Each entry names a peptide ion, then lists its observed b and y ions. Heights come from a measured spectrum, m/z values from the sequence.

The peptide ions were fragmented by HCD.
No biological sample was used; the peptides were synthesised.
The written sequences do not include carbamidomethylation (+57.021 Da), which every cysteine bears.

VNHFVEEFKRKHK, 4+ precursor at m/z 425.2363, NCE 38
{138.094, 3} "y3+++"
{147.113, 100} "y1"
{214.119, 4} "b2"
{284.172, 42} "y2"
{284.688, 3} "y4++"
{348.735, 7} "y5++"
{351.178, 85} "b3"
{412.267, 7} "y3"
{422.269, 20} "y6++"
{486.791, 21} "y7++"
{495.609, 11} "y11+++"
{498.246, 28} "b4"
{551.312, 31} "y8++"
{568.368, 33} "y4"
{597.314, 7} "b5"
{600.846, 29} "y9++"
{674.380, 29} "y10++"
{696.463, 16} "y5"
{843.531, 16} "y6"
{972.574, 9} "y7"
{1101.616, 13} "y8"
{1200.685, 3} "y9"

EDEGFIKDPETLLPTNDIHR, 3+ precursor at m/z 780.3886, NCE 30
{175.119, 4} "y1"
{245.077, 3} "b2"
{312.178, 2} "y2"
{374.119, 1} "b3"
{378.193, 1} "y6++"
{425.262, 4} "y3"
{426.720, 31} "y7++"
{483.262, 5} "y8++"
{540.289, 2} "y4"
{578.209, 3} "b5"
{580.759, 1} "b10++"
{631.283, 6} "b11++"
{654.332, 5} "y5"
{687.825, 5} "b12++"
{691.293, 3} "b6"
{744.367, 1} "b13++"
{755.379, 7} "y6"
{819.388, 2} "b7"
{824.936, 1} "y14++"
{852.432, 100} "y7"
{881.478, 1} "y15++"
{934.415, 6} "b8"
{965.516, 9} "y8"
{1031.468, 1} "b9"
{1048.045, 1} "y18++"
{1078.600, 2} "y9"
{1160.511, 3} "b10"
{1179.648, 1} "y10"
{1261.558, 7} "b11"
{1374.642, 7} "b12"
{1487.726, 3} "b13"

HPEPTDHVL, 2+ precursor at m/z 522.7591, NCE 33
{132.102, 3} "y1"
{231.170, 9} "y2"
{235.119, 29} "b2"
{339.148, 11} "b6++"
{341.182, 3} "y6++"
{364.162, 5} "b3"
{368.229, 6} "y3"
{407.678, 100} "b7++"
{454.230, 10} "y8++"
{457.212, 16} "b8++"
{483.256, 3} "y4"
{584.304, 1} "y5"
{677.289, 86} "b6"
{681.357, 31} "y6"
{810.399, 4} "y7"
{814.348, 30} "b7"
{907.452, 20} "y8"

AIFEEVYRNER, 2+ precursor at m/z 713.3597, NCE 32
{175.119, 100} "y1"
{185.128, 30} "b2"
{304.162, 23} "y2"
{332.197, 7} "b3"
{418.722, 16} "y6++"
{483.244, 28} "y7++"
{590.282, 5} "b5"
{621.299, 28} "y9++"
{677.841, 6} "y10++"
{1008.515, 7} "b8"
{1241.591, 5} "y9"
{1251.600, 24} "b10"

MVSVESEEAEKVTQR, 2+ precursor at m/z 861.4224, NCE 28
{175.119, 25} "y1"
{318.148, 34} "b3"
{404.225, 43} "y3"
{503.294, 22} "y4"
{631.389, 27} "y5"
{702.852, 40} "y12++"
{746.368, 100} "y13++"
{831.468, 21} "y7"
{960.511, 50} "y8"
{1089.553, 36} "y9"
{1176.585, 51} "y10"
{1305.628, 50} "y11"
{1491.729, 22} "y13"

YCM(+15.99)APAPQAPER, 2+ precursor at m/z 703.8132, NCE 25
{175.119, 2} "y1"
{324.101, 24} "b2"
{401.214, 22} "y3"
{433.230, 3} "y8++"
{471.137, 20} "b3"
{472.251, 11} "y4"
{542.174, 33} "b4"
{542.266, 4} "y10++"
{600.310, 1} "y5"
{622.282, 11} "y11++"
{639.227, 3} "b5"
{697.363, 38} "y6"
{710.264, 15} "b6"
{768.400, 5} "y7"
{865.453, 100} "y8"
{935.375, 5} "b8"
{936.490, 24} "y9"
{1006.412, 12} "b9"
{1083.525, 22} "y10"

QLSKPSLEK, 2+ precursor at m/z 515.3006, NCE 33
{147.113, 42} "y1"
{242.150, 9} "b2"
{276.155, 14} "y2"
{329.182, 2} "b3"
{351.213, 2} "y6++"
{389.239, 7} "y3"
{394.729, 5} "y7++"
{442.248, 4} "b8++"
{451.271, 2} "y8++"
{476.271, 8} "y4"
{573.324, 100} "y5"
{701.419, 12} "y6"
{754.446, 2} "b7"
{788.451, 74} "y7"
{883.488, 5} "b8"
{901.535, 9} "y8"

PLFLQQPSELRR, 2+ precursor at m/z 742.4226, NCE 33
{175.119, 75} "y1"
{211.144, 100} "b2"
{331.220, 4} "y2"
{358.213, 99} "b3"
{379.219, 1} "y6++"
{443.249, 2} "y7++"
{444.304, 29} "y3"
{471.297, 28} "b4"
{507.278, 6} "y8++"
{563.820, 17} "y9++"
{573.347, 1} "y4"
{599.355, 22} "b5"
{637.354, 47} "y10++"
{655.367, 2} "b11++"
{660.379, 3} "y5"
{693.896, 27} "y11++"
{727.414, 34} "b6"
{757.432, 63} "y6"
{885.490, 19} "y7"
{1013.549, 22} "y8"
{1040.541, 4} "b9"
{1126.633, 11} "y9"
{1273.701, 10} "y10"
{1309.726, 23} "b11"
{1386.785, 2} "y11"

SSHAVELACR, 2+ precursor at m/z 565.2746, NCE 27
{175.119, 6} "y1"
{312.130, 28} "b3"
{335.150, 5} "y2"
{383.167, 38} "b4"
{406.187, 6} "y3"
{478.243, 100} "y8++"
{482.236, 13} "b5"
{519.271, 11} "y4"
{521.759, 16} "y9++"
{611.278, 4} "b6"
{648.313, 35} "y5"
{724.362, 5} "b7"
{747.382, 54} "y6"
{818.419, 53} "y7"
{955.478, 4} "y8"

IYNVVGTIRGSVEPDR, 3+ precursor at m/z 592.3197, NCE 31
{175.119, 20} "y1"
{277.155, 12} "b2"
{387.199, 13} "y3"
{391.198, 14} "b3"
{490.266, 5} "b4"
{565.302, 1} "y10++"
{593.812, 33} "y11++"
{643.347, 53} "y12++"
{692.881, 28} "y13++"
{749.902, 100} "y14++"
{759.363, 4} "y7"
{831.434, 44} "y15++"

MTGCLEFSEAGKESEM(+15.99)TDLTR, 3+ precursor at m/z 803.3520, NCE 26
{175.119, 7} "y1"
{233.095, 36} "b2"
{450.148, 11} "b4"
{563.232, 6} "b5"
{605.325, 4} "y5"
{641.801, 5} "y11++"
{677.319, 16} "y12++"
{741.841, 6} "y13++"
{752.361, 7} "y6"
{785.357, 51} "y14++"
{858.891, 56} "y15++"
{923.412, 78} "y16++"
{968.435, 17} "y8"
{979.954, 40} "y17++"
{1059.970, 17} "y18++"
{1088.480, 100} "y19++"
{1139.004, 37} "y20++"